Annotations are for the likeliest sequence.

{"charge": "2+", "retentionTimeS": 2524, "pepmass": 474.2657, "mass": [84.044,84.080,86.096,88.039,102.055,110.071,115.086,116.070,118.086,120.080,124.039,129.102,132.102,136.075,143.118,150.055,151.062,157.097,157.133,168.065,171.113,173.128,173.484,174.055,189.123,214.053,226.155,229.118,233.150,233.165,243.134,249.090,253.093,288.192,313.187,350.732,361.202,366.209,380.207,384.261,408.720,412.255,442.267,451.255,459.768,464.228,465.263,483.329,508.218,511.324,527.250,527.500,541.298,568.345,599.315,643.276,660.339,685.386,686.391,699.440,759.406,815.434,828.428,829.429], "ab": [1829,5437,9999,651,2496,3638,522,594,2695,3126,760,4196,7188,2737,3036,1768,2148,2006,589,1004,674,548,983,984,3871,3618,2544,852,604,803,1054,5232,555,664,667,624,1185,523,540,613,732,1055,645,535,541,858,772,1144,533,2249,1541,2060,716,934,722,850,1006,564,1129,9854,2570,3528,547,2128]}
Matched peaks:
* 132.10 = y1
* 189.12 = y2
* 288.19 = y3
* 699.44 = y7
* 249.09 = b2
* 660.34 = b6
* 759.41 = b7
* 380.21 = b7^2+
* 408.72 = b8^2+
* 171.11 = y2-H2O
* 442.27 = precursor-CH4SO^2+
* 465.26 = precursor-H2O^2+
* 313.19 = internal PKS
* 412.26 = internal PKSV
* 511.32 = internal PKSVV
* 568.35 = internal PKSVVG
* 84.08 = Imm-K-NH3
* 86.10 = Imm-L/I
Candidate: TM[+15.9949]PKSVVGL (very strong, 98%)
Calculated mass: 946.5158 Da
Bonds covered: 4 of 8
Precursor neutral mass: 946.517 Da

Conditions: Sample organism: Homo sapiens. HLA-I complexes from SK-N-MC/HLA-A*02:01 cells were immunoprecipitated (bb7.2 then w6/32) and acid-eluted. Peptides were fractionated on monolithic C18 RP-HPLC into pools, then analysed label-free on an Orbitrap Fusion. Conditions of this sample: run type: fraction series; strain: SK-N-MC expressing HLA-A*02:01; material: cells; health: Ewing sarcoma; treatment: interferon gamma; dose: 100 IU/mL; time: 24 h; extract: HLA class I peptides (bb7.2 immunoprecipitation); fraction: 9. Digestion protocol: none (no protease). Run on Orbitrap Fusion, fragmented with HCD.